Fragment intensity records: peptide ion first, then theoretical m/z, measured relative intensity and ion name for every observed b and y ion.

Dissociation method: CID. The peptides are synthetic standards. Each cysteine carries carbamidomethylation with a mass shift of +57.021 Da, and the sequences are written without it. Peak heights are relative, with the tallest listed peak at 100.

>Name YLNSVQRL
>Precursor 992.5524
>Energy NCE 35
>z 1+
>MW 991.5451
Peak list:
> 861.458	100 <b7>
> 602.362	13 <y5>
> 577.298	11 <b5>
> 716.405	10 <y6>
> 478.230	9 <b4>
> 515.330	9 <y4>
> 391.198	7 <b3>
> 416.262	6 <y3>
> 705.357	5 <b6>
> 829.489	4 <y7>
> 288.203	2 <y2>

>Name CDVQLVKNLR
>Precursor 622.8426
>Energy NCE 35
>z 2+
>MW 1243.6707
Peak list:
> 485.314	100 <y8^2>
> 530.341	87 <y4>
> 742.493	82 <y6>
> 870.552	64 <y7>
> 629.409	62 <y5>
> 375.133	49 <b3>
> 402.246	43 <y3>
> 276.065	28 <b2>
> 503.192	21 <b4>
> 715.344	16 <b6>
> 969.620	13 <y8>
> 616.276	11 <b5>
> 288.203	9 <y2>
> 1070.566	8 <b9>
> 435.780	7 <y7^2>
> 957.482	7 <b8>
> 542.827	5 <y9^2>
> 371.750	3 <y6^2>
> 479.245	3 <b8^2>
> 535.787	3 <b9^2>
> 843.439	2 <b7>
> 175.119	1 <y1>

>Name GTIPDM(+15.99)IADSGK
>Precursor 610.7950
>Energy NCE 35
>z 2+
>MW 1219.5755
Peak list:
> 475.218	100 <y9^2>
> 949.430	71 <y9>
> 531.760	25 <y10^2>
> 477.230	3 <y5>
> 272.160	2 <b3>
> 291.166	2 <y3>
> 406.193	2 <y4>
> 737.350	2 <y7>
> 852.377	2 <y8>
> 930.424	2 <b9>
> 582.284	1 <y11^2>

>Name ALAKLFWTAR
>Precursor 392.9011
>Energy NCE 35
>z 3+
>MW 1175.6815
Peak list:
> 497.345	100 <b5>
> 185.128	7 <b2>
> 553.329	6 <y9^2>
> 347.204	5 <y3>
> 267.145	2 <y4^2>
> 384.261	2 <b4>
> 415.750	2 <b7^2>
> 461.269	2 <y7^2>
> 533.283	2 <y4>
> 644.413	2 <b6>
> 246.156	1 <y2>
> 322.710	1 <b6^2>
> 340.679	1 <y5^2>

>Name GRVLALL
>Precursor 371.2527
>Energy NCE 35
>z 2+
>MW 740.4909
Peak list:
> 610.404	100 <b6>
> 132.102	30 <y1>
> 305.705	21 <b6^2>
> 497.319	16 <b5>
> 245.186	12 <y2>
> 426.282	10 <b4>
> 316.223	6 <y3>
> 313.198	1 <b3>
> 342.742	1 <y6^2>

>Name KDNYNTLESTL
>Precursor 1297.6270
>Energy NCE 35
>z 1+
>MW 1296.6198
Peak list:
> 978.453	100 <b8>
> 1166.532	79 <b10>
> 1065.485	50 <b9>
> 849.410	46 <b7>
> 736.326	13 <b6>
> 635.278	11 <b5>
> 521.235	5 <b4>
> 1054.505	4 <y9>
> 940.462	3 <y8>
> 663.356	2 <y6>
> 777.399	2 <y7>
> 1169.532	2 <y10>
> 562.308	1 <y5>

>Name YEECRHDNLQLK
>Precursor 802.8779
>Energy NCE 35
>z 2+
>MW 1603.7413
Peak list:
> 673.283	100 <b10^2>
> 730.409	71 <y6>
> 990.373	48 <b7>
> 738.288	44 <b5>
> 615.382	40 <y5>
> 656.825	24 <y10^2>
> 1345.559	20 <b10>
> 1217.500	16 <b9>
> 592.304	13 <y9^2>
> 721.346	13 <y11^2>
> 609.254	11 <b9^2>
> 867.468	11 <y7>
> 388.255	7 <y3>
> 1104.416	7 <b8>
> 501.340	6 <y4>
> 875.346	6 <b6>
> 1458.643	5 <b11>
> 552.712	4 <b8^2>
> 260.197	3 <y2>
> 1023.569	3 <y8>
> 422.156	2 <b3>
> 512.288	2 <y8^2>
> 293.113	1 <b2>
> 365.708	1 <y6^2>
> 582.186	1 <b4>
> 1183.600	1 <y9>

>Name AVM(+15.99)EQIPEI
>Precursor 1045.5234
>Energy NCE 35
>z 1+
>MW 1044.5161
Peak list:
> 688.333	100 <b6>
> 575.249	10 <b5>
> 914.429	7 <b8>
> 447.191	2 <b4>
> 318.148	1 <b3>
> 358.197	1 <y3>
> 471.281	1 <y4>